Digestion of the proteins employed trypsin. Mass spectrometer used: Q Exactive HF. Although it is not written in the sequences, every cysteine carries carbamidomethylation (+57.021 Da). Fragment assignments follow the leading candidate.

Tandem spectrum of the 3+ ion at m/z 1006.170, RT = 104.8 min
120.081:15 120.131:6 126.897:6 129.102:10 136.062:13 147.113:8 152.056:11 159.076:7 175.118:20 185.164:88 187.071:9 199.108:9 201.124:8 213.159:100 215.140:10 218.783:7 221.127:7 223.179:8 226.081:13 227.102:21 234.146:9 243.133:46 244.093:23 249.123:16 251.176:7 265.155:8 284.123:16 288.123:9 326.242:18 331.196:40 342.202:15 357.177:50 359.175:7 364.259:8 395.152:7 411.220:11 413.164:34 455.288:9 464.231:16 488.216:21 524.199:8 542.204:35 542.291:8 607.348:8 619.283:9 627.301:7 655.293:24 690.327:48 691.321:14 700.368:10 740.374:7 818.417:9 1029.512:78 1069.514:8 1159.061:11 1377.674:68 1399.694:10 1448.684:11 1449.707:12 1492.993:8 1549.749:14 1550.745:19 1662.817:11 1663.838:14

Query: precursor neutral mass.
A neutral mass of 3015.488 Da follows from (m/z − 1.00728) × 3.

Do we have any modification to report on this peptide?
No modifications to list.

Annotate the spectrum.
175.118 [y1 +R] | 464.231 [y4 +MGT] | 690.327 [y6 +PE] | 818.417 [y7 +K] | 1029.512 [y9 +PN] | 1377.674 [y12 +PNH] | 1549.749 [y14 +TA] | 1662.817 [y15 +L] | 1159.061 [y21 2+] | 213.159 [b2 +LV] | 326.242 [b3 +I] | 455.288 [b4 +E] | 700.368 [b6 +NM] | 185.164 [a2] | 159.076 [internal GT] | 187.071 [internal EG] | 199.108 [internal PE-CO] | 215.140 [internal LT] | 226.081 [internal EN-H2O] | 227.102 [internal PE] | 243.133 [internal IE] | 244.093 [internal EN] | 284.123 [internal PEG] | 342.202 [internal VIE] | 357.177 [internal IEN] | 413.164 [internal PEGE] | 488.216 [internal IENM] | 542.204 [internal PEGEE] | 655.293 [internal PEGEEI] | 1550.745 [y14 iso1]

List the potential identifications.
LVIENMPEGEEILTAPNHPNKPEMGTR (confidence 99%)

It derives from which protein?
Glutamine--tRNA ligase (glnS, B4EV71, Proteus mirabilis), residues 352 to 378.

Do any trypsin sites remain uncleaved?
None.

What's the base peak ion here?
mz=213.159; ion=b2; description=the first 2 residues (LV), charge 1+

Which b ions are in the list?
b2, b3, b4 and b6.